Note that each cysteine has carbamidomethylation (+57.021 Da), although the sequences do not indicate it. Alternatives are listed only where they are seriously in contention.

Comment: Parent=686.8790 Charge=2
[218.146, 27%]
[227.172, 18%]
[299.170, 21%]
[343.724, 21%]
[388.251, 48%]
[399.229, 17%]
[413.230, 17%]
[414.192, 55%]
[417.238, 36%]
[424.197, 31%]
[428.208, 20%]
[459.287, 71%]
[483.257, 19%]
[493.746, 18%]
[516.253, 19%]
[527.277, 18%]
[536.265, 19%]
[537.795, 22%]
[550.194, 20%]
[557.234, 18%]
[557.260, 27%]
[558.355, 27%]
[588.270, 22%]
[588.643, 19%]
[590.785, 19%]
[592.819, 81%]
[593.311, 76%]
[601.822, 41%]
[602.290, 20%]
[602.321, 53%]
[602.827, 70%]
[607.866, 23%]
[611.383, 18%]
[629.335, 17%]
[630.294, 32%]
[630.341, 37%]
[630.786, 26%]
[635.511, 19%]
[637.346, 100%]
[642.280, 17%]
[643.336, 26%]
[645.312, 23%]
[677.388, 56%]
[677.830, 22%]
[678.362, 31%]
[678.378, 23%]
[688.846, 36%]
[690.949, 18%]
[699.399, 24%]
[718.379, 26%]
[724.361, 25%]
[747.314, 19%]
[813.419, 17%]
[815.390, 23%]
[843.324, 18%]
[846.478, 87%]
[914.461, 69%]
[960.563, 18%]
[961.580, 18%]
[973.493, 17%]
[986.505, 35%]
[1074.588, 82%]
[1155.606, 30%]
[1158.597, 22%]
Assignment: VAQDLCKVAGIAK
Match confidence: 99%
Mods: only the fixed ones | Chemical formula: C59H105N17O18S | Monoisotopic mass: 1371.7544 Da | Share of listed intensity explained: 52% | Backbone bonds with an ion: 10 of 12 | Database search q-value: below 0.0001 | Neutral mass: 1371.743 Da | Residues the ladder does not order: G10-I11, A12-K13
Assigned peaks: {"218.146": "y2", "299.170": "b3", "343.724": "y7 2+", "388.251": "y4", "414.192": "b4", "428.208": "internal AQDL", "459.287": "y5", "527.277": "b5", "537.795": "y10 2+", "558.355": "y6", "592.819": "y11-H2O 2+", "593.311": "y11-NH3 2+", "601.822": "y11 2+", "602.321": "y11 2+ iso1", "602.827": "y11 2+ iso2", "637.346": "y12 2+", "678.362": "precursor-NH3 2+", "815.390": "b7", "846.478": "y8", "914.461": "b8", "1074.588": "y10", "1155.606": "b11"}

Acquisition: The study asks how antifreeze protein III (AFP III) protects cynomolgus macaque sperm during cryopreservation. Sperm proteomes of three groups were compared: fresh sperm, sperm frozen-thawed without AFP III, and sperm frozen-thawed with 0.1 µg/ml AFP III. Sample conditions: organism: Macaca fascicularis; material: sperm. Protease: trypsin. The mass spectrometer used for acquisition was timsTOF Pro.